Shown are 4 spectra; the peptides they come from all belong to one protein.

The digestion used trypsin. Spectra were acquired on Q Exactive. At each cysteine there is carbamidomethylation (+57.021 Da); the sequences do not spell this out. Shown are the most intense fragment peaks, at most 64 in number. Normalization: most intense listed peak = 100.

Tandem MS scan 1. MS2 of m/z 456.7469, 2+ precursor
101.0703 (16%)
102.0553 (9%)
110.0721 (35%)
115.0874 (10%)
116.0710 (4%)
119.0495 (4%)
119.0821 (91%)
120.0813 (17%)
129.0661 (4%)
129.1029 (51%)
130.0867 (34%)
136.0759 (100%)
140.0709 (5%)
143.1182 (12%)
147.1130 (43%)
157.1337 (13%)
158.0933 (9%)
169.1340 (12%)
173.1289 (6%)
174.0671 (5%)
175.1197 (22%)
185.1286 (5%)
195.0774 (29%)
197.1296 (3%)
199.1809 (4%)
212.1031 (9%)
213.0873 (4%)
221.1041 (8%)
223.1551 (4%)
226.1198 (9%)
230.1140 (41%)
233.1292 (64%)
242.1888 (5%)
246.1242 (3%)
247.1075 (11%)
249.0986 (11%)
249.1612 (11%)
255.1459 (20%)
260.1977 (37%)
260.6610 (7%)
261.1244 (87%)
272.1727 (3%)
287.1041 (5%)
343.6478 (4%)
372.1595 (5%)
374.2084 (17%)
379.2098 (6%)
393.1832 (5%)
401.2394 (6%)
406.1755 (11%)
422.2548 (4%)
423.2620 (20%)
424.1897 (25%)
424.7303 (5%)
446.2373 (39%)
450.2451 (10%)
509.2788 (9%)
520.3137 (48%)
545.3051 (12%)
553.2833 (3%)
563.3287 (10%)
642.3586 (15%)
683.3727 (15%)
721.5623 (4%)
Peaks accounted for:
ion	m/z
Q immonium	101.0703
y1-H2O+	129.1029
y1-NH3+	130.0867
Y immonium	136.0759
y1+	147.1130
b2-H2O+	212.1031
b2-NH3+	213.0873
b2+	230.1140
y2-H2O+	242.1888
y2+	260.1977
y4++	260.6610
int. PYI	374.2084
y3+	423.2620
int. YPY	424.1897
y4+	520.3137
y5+	683.3727
Hits:
* TQYPYIK - confident
Likely co-fragmented peptide: AIQHLYPVSSPR, 3+, precursor 456.59. Ions: y1+ 175.1197, b2+ 185.1286, y2+ 272.1727, y4+ 446.2373, b4+ 450.2451, y5+ 545.3051, b5+ 563.3287, y6+ 642.3586

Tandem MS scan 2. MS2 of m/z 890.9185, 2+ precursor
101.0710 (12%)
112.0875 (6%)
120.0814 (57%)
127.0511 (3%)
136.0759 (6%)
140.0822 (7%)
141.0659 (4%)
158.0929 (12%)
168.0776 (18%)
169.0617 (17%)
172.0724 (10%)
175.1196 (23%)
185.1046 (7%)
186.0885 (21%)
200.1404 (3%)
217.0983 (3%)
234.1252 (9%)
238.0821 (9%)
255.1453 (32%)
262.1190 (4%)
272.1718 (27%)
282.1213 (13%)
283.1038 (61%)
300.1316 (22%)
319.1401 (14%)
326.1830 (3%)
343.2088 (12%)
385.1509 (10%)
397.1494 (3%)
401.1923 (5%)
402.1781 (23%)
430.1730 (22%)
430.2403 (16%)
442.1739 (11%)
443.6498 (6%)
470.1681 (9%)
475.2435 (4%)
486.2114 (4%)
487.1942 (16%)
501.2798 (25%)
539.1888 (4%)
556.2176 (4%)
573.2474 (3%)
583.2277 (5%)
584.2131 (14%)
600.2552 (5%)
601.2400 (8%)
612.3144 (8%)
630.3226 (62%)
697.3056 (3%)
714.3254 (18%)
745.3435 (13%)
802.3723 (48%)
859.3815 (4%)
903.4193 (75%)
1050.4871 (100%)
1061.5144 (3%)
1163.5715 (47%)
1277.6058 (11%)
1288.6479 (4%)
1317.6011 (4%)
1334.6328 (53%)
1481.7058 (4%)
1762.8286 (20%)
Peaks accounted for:
ion	m/z
a1+	101.0710
R-NH3 immonium	112.0875
F immonium	120.0814
a2+	158.0929
b2-H2O+	168.0776
b2-NH3+	169.0617
int. GN	172.0724
y1+	175.1196
b2+	186.0885
int. NF-CO	234.1252
y2-NH3+	255.1453
int. NF	262.1190
y2+	272.1718
b3-H2O+	282.1213
b3-NH3+	283.1038
b3+	300.1316
int. GNF	319.1401
y3-NH3+	326.1830
y3+	343.2088
b4-NH3+	430.1730
y4+	430.2403
b5-H2O+	486.2114
b5-NH3+	487.1942
y5+	501.2798
b6-H2O+	600.2552
b6-NH3+	601.2400
y6-H2O+	612.3144
y6+	630.3226
b7-NH3+	714.3254
y7+	745.3435
y8+	802.3723
y9+	903.4193
y10+	1050.4871
y11+	1163.5715
y12+	1277.6058
y13-NH3+	1317.6011
y13+	1334.6328
y14+	1481.7058
Hits:
* QGNFGNLFTGDEASAPR - confident

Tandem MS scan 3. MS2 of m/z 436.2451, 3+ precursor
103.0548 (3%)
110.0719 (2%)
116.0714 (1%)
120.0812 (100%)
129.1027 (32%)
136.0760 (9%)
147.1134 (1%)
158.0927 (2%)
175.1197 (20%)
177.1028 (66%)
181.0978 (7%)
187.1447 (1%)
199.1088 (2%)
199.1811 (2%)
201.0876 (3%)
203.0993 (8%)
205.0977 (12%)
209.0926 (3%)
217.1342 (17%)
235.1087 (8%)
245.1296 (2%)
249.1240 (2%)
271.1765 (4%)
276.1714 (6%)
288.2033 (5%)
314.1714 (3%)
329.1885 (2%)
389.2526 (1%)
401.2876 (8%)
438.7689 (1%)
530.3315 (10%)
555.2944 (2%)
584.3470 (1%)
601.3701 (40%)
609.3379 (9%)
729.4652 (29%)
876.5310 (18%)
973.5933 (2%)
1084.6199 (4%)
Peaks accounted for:
ion	m/z
F immonium	120.0812
y1-NH3+	158.0927
y1+	175.1197
a2+	177.1028
int. AE	201.0876
b2+	205.0977
int. PF-CO	217.1342
int. PF	245.1296
y2-NH3+	271.1765
int. FK	276.1714
y2+	288.2033
int. AEL	314.1714
y3+	401.2876
y7++	438.7689
y4+	530.3315
y5-NH3+	584.3470
y5+	601.3701
y6+	729.4652
y7+	876.5310
y8+	973.5933
y9-H2O+	1084.6199
Hits:
* GFEPFKAELIR - confident

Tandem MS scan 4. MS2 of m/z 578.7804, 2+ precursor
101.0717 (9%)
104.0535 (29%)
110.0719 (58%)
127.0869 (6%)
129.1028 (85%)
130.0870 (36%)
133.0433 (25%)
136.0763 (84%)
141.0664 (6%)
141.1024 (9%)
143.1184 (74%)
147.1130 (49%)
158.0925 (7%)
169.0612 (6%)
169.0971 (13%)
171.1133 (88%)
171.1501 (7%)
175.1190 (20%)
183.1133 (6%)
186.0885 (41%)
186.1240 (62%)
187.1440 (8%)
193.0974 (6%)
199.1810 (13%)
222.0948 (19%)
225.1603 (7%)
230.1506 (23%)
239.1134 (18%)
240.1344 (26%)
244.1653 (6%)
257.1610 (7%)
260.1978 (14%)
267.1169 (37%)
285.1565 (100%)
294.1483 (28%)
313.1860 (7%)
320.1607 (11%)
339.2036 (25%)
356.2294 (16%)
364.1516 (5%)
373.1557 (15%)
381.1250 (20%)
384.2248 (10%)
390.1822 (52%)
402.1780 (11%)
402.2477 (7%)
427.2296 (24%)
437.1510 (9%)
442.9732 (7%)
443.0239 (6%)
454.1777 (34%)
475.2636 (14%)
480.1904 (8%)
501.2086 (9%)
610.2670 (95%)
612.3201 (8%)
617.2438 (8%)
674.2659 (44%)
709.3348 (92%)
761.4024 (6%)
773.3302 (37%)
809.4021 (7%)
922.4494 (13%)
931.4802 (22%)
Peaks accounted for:
ion	m/z
M immonium	104.0535
y1-H2O+	129.1028
y1-NH3+	130.0870
C(cam) immonium	133.0433
Y immonium	136.0763
a2+	143.1184
y1+	147.1130
b2+	171.1133
y2-CH4SO+	230.1506
a3+	257.1610
b3+	285.1565
y2+	294.1483
int. NVV	313.1860
int. VGY	320.1607
a4+	356.2294
int. GYC	381.1250
b4+	384.2248
y3-CH4SO+	390.1822
y3-NH3+	437.1510
y3+	454.1777
int. VGYC	480.1904
y5-CH4SO+	610.2670
y4+	617.2438
y5+	674.2659
y6-CH4SO+	709.3348
y6+	773.3302
y8-CH4SO+	922.4494
Hits:
* VANVVGYCM(ox)K - confident

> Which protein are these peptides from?
Topo IIA-type catalytic domain-containing protein (HMPREF9195_00216, A0AA87NT65, Treponema medium).

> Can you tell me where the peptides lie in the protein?
VANVVGYCMK (54-63), QGNFGNLFTGDEASAPR (89-105), GFEPFKAELIR (373-383), TQYPYIK (551-557).

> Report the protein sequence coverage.
The covered part amounts to 45 of 642 residues (7%).